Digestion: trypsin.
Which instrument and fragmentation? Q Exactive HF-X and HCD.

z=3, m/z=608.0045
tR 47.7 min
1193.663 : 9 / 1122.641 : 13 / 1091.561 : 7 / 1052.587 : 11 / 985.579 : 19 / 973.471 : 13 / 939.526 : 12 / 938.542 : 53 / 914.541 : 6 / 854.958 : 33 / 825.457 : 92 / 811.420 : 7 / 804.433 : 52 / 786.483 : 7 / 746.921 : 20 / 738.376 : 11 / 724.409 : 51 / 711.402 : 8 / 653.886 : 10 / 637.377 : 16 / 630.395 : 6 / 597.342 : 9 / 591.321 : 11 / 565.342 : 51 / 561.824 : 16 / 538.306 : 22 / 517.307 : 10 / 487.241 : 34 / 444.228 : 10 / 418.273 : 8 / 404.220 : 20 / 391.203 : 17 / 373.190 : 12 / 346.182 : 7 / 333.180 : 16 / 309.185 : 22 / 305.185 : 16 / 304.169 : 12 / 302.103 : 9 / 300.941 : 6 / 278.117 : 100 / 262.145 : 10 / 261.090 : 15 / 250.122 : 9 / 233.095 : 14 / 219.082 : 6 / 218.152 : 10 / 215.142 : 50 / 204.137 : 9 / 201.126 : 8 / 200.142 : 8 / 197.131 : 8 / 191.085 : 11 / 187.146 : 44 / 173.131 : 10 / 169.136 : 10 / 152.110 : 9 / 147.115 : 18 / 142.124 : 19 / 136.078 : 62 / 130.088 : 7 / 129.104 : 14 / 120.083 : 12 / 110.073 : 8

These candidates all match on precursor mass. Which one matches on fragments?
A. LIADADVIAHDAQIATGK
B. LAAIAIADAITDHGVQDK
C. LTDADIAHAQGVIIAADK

C. Matched b and y ions by option: 5 for A, 3 for B and 17 for C.

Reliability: 99%
Identified fragments:
* 147.115 = y1
* 262.145 = y2
* 333.180 = y3
* 404.220 = y4
* 517.307 = y5
* 630.395 = y6
* 786.483 = y8
* 914.541 = y9
* 985.579 = y10
* 1122.641 = y11
* 561.824 = y11 2+
* 597.342 = y12 2+
* 653.886 = y13 2+
* 711.402 = y14 2+
* 746.921 = y15 2+
* 804.433 = y16 2+
* 854.958 = y17 2+
* 215.142 = b2
* 129.104 = y1-H2O
* 130.088 = y1-NH3
* 197.131 = b2-H2O
* 187.146 = a2
* 302.103 = int(DAD)
* 110.073 = Imm-H